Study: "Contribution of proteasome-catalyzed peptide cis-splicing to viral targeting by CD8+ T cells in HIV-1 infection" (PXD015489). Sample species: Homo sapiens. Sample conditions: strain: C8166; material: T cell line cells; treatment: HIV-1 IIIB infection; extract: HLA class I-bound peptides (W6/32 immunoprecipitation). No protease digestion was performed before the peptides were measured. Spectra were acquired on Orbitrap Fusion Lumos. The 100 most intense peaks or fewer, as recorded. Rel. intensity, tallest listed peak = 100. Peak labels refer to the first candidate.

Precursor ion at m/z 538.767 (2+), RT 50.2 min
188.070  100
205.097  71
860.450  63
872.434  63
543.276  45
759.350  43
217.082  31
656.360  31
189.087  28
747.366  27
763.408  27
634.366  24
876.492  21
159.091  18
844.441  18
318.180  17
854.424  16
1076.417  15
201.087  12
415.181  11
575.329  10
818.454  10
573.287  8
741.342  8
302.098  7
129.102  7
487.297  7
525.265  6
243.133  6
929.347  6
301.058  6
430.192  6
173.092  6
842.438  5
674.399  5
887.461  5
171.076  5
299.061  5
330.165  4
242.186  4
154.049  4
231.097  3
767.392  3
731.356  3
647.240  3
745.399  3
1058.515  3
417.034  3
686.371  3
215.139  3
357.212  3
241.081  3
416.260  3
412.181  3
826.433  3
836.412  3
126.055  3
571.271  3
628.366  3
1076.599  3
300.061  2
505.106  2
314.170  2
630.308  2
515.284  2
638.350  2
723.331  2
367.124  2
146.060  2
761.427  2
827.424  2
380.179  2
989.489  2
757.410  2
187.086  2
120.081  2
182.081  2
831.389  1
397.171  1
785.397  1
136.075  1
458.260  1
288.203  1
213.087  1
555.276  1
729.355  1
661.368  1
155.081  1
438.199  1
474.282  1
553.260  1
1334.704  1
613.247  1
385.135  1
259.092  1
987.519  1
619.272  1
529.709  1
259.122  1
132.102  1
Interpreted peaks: 205.10 [y1], 318.18 [y2], 619.27 [y5], 747.37 [y6], 860.45 [y7], 989.49 [y8], 217.08 [b2], 330.17 [b3], 458.26 [b4], 573.29 [b5], 630.31 [b6], 759.35 [b7], 380.18 [b7++], 872.43 [b8], 187.09 [y1-H2O], 729.36 [y6-H2O], 842.44 [y7-H2O], 555.28 [b5-H2O], 741.34 [b7-H2O], 854.42 [b8-H2O], 189.09 [a2], 731.36 [a7], 844.44 [a8], 215.14 [EL-CO internal], 242.19 [LK internal], 243.13 [EL internal], 302.10 [DGE internal], 357.21 [LKD internal], 415.18 [DGEL internal], 430.19 [KDGE internal], 159.09 [immonium W]
Match: SELKDGELW
Certainty: secure, 99%
PTMs: none
Calculated monoisotopic mass: 1075.5186 Da
Share of listed intensity explained: 51%
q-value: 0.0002
Protein match: Mitotic checkpoint serine/threonine-protein kinase BUB1 beta (BUB1B, O60566)
Location: 985-993
Neutral mass: 1075.519 Da
Residues the ladder does not order: none